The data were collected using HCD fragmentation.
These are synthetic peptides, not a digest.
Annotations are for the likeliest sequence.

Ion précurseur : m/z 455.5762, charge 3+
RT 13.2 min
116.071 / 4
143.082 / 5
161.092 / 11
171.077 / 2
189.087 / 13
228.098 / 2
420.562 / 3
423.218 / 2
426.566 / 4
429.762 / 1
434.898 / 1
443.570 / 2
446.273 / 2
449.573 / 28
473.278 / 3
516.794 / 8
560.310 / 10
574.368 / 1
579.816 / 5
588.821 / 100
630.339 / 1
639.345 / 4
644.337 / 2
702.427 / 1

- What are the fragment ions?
  446.27 y_4+, 574.37 y_5+, 702.43 y_6+, 429.76 y_8++, 473.28 y_9++, 516.79 y_10++, 560.31 y_11++, 588.82 y_12++, 639.35 y_13++, 426.57 y_13+++, 189.09 b_2+, 579.82 y_12-H2O++, 630.34 y_13-H2O++, 171.08 b_2-H2O+, 228.10 b_3-H2O+, 161.09 a_2+, 449.57 parent-H2O+++

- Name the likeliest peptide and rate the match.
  {"STGSSSGVQKAVTR": "99%"}